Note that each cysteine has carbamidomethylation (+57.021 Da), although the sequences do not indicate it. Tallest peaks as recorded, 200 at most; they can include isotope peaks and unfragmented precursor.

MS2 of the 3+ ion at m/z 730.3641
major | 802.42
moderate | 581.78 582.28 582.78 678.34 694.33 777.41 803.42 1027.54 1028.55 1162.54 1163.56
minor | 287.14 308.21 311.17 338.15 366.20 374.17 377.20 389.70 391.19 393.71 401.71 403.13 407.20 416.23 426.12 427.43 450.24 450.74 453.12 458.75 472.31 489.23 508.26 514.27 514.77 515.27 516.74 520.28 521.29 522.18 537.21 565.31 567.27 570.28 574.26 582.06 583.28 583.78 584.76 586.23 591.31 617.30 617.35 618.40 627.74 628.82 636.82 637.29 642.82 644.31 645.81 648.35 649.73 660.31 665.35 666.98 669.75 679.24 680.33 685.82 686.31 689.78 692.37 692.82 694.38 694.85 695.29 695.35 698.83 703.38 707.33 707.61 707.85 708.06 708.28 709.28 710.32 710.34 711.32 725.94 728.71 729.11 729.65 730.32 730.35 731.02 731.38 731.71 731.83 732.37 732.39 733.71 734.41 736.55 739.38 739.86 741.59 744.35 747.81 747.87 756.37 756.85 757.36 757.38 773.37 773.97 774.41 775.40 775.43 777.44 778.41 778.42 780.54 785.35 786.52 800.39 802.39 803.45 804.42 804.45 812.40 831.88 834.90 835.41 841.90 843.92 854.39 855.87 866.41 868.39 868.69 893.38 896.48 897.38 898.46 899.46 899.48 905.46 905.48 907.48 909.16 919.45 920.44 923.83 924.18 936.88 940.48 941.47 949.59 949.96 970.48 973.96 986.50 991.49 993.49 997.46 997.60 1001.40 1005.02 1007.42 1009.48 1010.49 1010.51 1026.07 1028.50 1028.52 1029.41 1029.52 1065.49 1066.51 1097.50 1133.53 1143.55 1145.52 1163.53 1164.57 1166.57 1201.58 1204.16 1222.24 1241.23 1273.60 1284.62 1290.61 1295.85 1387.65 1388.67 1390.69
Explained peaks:
- y3, 391.19
- y5, 591.31
- y6, 678.34
- y7, 777.41
- y8, 905.46
- y9, 1065.49
- y10, 1162.54
- y10^2, 581.78
- y11, 1290.61
- y11^2, 645.81
- y12, 1387.65
- y12^2, 694.33
- y15^2, 835.41
- y17^2, 919.45
- b5, 520.28
- b6, 617.35
- b7^2, 366.20
- b8, 802.42
- b8^2, 401.71
- b9, 899.48
- b9^2, 450.24
- b10, 1027.54
- b10^2, 514.27
- b12, 1284.62
- b12^2, 642.82
- b14^2, 756.37
- y3-17, 374.17
- y10-17, 1145.52
- y11-17, 1273.60
- y11-17^2, 637.29
- y12-17^2, 685.82
- b10-17, 1010.51
- b14-17^2, 747.87
- b16-17^2, 834.90
- b9^2+i, 450.74
- b10^2+i, 514.77
- b5+i, 521.29
- y10^2+i, 582.28
- y12-17^2+i, 686.31
- y7+i, 778.41
- b8+i, 803.42
- b8+2i, 804.42
- b10+i, 1028.55
Peptide matches:
  TLHPAPNAPQPCQVSSLSER | very strong, 99%
PTMs: only the fixed ones
Monoisotopic mass: 2188.0695 Da
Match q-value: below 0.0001
From protein: 1-phosphatidylinositol 4,5-bisphosphate phosphodiesterase delta-3 (PLCD3, Q8N3E9)

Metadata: Source organism: Homo sapiens. Recorded for this sample: material: esophagogastric junction tissue. Proteolysis: trypsin. Spectra from autoflex.